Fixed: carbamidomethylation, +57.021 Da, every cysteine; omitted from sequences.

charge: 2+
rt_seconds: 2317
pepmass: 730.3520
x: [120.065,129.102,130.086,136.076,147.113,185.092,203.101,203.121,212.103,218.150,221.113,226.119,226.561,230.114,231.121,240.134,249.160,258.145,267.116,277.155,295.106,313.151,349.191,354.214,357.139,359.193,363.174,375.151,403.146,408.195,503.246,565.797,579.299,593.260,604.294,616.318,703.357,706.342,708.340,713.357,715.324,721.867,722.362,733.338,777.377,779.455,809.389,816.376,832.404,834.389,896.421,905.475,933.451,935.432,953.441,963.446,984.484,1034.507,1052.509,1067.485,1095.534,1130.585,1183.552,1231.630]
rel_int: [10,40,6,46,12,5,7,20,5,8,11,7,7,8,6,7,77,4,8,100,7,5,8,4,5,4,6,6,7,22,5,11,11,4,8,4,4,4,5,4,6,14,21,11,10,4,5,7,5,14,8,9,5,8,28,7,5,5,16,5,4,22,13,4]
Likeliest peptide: IYMVGSTEKTETT [0.99]
Calculated monoisotopic mass: 1458.6912 Da
Explained intensity: 51%
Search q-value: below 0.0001
Protein's organism: Fervidobacterium pennivorans
Precursor neutral mass: 1458.689 Da
Specificity: one end was not made by the enzyme
Stretches of unproven order: I1-Y2, K9-E11
Peak assignments:
ion	m/z
y1	120.065
imm(Y)	136.076
y2-H2O	203.101
y2	221.113
internal EK-H2O	240.134
a2	249.160
internal EK	258.145
b2	277.155
internal TEK	359.193
internal GSTE	375.151
b3	408.195
y5	579.299
y6	708.340
y7	809.389
y8	896.421
y9-H2O	935.432
y9	953.441
y10-H2O	1034.507
y10	1052.509
y11	1183.552

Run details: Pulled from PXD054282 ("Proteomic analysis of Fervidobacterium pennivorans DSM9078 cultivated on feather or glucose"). Taxonomy: Fervidobacterium pennivorans DSM 9078. Sample details: strain: DSM 9078; genome: CP003260. The protease here was trypsin. The data come from Orbitrap Exploris 480.